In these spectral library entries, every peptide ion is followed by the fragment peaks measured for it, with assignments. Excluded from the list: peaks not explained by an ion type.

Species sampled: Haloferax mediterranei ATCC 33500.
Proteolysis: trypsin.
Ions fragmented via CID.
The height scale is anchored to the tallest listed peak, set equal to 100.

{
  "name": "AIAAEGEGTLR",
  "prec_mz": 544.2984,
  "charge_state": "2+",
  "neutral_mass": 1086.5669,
  "peakList": [[86.095, 41, "imm(L/I)"], [115.086, 7, "int AA-CO"], [143.080, 34, "int AA"], [157.133, 100, "a2"], [175.118, 9, "y1"], [185.129, 70, "b2"], [256.165, 28, "b3"], [299.206, 9, "a4"], [327.207, 10, "b4"], [385.210, 12, "int IAAE"], [428.254, 34, "y4-H2O"], [429.249, 7, "y4-NH3"], [438.230, 10, "b5-H2O"], [446.270, 16, "y4"], [452.233, 17, "y9++"], [535.782, 11, "precursor-NH3++"], [575.323, 11, "y5"], [632.335, 79, "y6"], [699.323, 7, "b8"], [743.372, 11, "y7-H2O"], [761.376, 52, "y7"], [832.417, 56, "y8"], [903.441, 80, "y9"]]
}
Posterior probability: 90%

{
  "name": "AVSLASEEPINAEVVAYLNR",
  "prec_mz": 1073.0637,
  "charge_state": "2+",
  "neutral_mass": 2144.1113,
  "peakList": [[86.094, 33, "imm(L/I)"], [175.117, 36, "y1"], [240.130, 24, "b3-H2O"], [272.159, 24, "int SLA"], [289.158, 72, "y2"], [353.212, 71, "b4-H2O"], [371.235, 24, "b4"], [402.246, 58, "y3"], [424.251, 51, "b5-H2O"], [511.280, 15, "b6-H2O"], [565.309, 55, "y4"], [636.348, 53, "y5"], [640.325, 50, "b7-H2O"], [658.338, 53, "b7"], [769.370, 23, "b8-H2O"], [787.384, 58, "b8"], [834.492, 36, "y7"], [852.436, 29, "y15++"], [963.523, 32, "y8"], [987.996, 39, "y18++"], [1034.554, 18, "y9"], [1064.046, 30, "precursor-H2O++"], [1164.594, 15, "b12-H2O"], [1358.738, 100, "y12"], [1487.776, 40, "y13"]]
}
Posterior probability: 99%

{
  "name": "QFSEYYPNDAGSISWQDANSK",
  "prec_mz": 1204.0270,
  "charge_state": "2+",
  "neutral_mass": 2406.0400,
  "peakList": [[84.043, 35, "imm(E-H2O)"], [120.080, 21, "imm(F)"], [136.073, 28, "imm(Y)"], [217.079, 19, "int SE"], [234.146, 16, "y2"], [248.137, 20, "a2"], [276.134, 39, "b2"], [293.112, 13, "int EY"], [345.149, 11, "b3-H2O"], [346.134, 24, "b3-NH3"], [348.183, 37, "y3"], [380.146, 42, "int SEY"], [419.219, 34, "y4"], [475.178, 28, "b4-NH3"], [492.204, 36, "b4"], [534.250, 26, "y5"], [627.277, 12, "a5"], [637.271, 15, "b5-H2O"], [638.249, 73, "b5-NH3"], [645.284, 11, "y6-NH3"], [655.273, 37, "b5"], [662.306, 21, "y6"], [795.357, 20, "y15++"], [818.331, 55, "b6"], [848.375, 22, "y7"], [876.874, 18, "y16++"], [935.426, 33, "y8"], [1048.493, 11, "y9"], [1192.562, 11, "y11"], [1195.011, 45, "precursor-H2O++"], [1263.576, 16, "y12"], [1589.714, 100, "y15"]]
}
Posterior probability: 99%

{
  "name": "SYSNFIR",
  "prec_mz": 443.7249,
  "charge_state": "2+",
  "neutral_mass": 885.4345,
  "peakList": [[136.076, 16, "imm(Y)"], [175.118, 8, "y1"], [223.109, 100, "a2"], [251.103, 22, "b2"], [338.139, 5, "b3"], [391.202, 5, "y6-H2O++"], [391.686, 3, "y6-NH3++"], [434.717, 13, "precursor-H2O++"], [435.267, 3, "y3"], [619.325, 8, "y5-NH3"], [636.341, 39, "y5"], [799.403, 2, "y6"]]
}
Posterior probability: 90%

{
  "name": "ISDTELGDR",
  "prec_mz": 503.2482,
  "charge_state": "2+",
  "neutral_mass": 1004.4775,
  "peakList": [[86.096, 100, "imm(L/I)"], [201.122, 68, "b2"], [347.161, 17, "y3"], [399.186, 6, "b4-H2O"], [403.187, 7, "y7++"], [460.245, 7, "y4"], [528.232, 14, "b5-H2O"], [546.240, 5, "b5"], [690.342, 14, "y6"], [787.360, 4, "y7-H2O"], [874.379, 7, "y8-H2O"], [892.399, 35, "y8"]]
}
Posterior probability: 90%